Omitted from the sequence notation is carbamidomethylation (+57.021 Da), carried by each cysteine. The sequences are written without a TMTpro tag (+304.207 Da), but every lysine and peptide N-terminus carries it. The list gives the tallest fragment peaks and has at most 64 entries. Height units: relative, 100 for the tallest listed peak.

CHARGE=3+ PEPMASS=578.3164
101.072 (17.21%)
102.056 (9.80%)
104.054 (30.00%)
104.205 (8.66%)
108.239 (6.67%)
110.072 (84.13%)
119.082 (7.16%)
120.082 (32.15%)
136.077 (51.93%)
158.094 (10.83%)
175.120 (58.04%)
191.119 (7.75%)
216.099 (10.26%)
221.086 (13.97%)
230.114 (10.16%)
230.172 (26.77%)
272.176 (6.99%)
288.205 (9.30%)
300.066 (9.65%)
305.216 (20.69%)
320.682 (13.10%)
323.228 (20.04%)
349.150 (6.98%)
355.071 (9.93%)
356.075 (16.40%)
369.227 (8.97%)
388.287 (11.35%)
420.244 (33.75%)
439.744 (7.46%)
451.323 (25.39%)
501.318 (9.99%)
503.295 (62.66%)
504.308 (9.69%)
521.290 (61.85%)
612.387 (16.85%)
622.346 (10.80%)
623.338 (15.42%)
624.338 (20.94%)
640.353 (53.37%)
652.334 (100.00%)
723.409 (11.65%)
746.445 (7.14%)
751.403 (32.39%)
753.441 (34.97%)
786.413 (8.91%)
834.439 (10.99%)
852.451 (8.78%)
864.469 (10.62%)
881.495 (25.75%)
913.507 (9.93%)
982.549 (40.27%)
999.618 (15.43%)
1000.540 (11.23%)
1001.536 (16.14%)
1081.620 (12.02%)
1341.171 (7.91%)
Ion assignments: 652.334 -> b(3), 110.072 -> immonium H, 503.295 -> y(4), 521.290 -> b(2), 175.120 -> y(1), 640.353 -> y(5), 982.549 -> y(8), 753.441 -> y(6), 420.244 -> b(1), 751.403 -> b(4), 104.054 -> immonium M, 881.495 -> y(7), 624.338 -> a(3), 305.216 -> cleaved tag, 101.072 -> immonium Q, 320.682 -> y(5)++, 1081.620 -> y(9), 723.409 -> a(4), 834.439 -> b(5)-H2O, 158.094 -> y(1)-NH3, 622.346 -> y(5)-H2O, 864.469 -> y(7)-NH3, 216.099 -> int. SQ, 230.114 -> int. TQ, 288.205 -> y(2), 852.451 -> b(5)
Best candidate: DTMVTQLHSQIR (confidence 99%)
Calculated monoisotopic mass: 1731.9262 Da | Matched intensity: 66% | Bonds covered: 10 of 11 | Organism: Mus musculus | Neutral mass: 1731.927 Da | Stretches of unproven order: S9-Q10

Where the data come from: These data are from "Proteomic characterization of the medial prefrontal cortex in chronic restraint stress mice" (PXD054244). organism=Mus musculus. The sample: material: medial prefrontal cortex. Protease for the digest: trypsin. Measurements were performed with Orbitrap Fusion Lumos as the instrument.